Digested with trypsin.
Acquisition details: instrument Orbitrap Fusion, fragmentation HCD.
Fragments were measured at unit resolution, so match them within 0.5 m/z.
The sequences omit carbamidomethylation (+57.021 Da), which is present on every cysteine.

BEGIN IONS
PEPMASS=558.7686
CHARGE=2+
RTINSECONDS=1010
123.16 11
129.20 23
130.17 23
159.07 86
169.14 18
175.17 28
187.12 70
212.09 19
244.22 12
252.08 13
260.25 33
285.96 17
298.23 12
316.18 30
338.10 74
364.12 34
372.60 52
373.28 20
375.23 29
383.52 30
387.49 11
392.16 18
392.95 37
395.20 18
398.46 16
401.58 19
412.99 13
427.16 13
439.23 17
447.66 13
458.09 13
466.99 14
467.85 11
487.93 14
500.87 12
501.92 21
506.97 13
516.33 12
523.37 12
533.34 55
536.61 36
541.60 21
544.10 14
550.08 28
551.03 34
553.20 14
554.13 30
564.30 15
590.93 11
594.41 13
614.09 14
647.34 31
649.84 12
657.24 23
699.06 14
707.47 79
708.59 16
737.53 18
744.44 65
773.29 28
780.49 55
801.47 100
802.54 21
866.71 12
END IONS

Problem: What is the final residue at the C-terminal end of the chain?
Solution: R = arginine.

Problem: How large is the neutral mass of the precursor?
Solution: Evaluating 2 × (m/z − 1.00728) gives 1115.523 Da.

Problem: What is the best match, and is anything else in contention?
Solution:
- DAEGPNGTTVR 99%

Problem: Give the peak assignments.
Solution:
a2 159.07
b2-H2O 169.14
y1 175.17
b2 187.12
b3-H2O 298.23
b3 316.18
y7++ 372.60
y3 375.23
y5-NH3 516.33
y5 533.34
p-H2O++ 550.08
y6 647.34
y7 744.44
y8 801.47
y8 M+1 802.54

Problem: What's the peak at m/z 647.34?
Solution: m/z 647.34 is assigned as y6, that is, the last 6 residues (NGTTVR), charge 1+.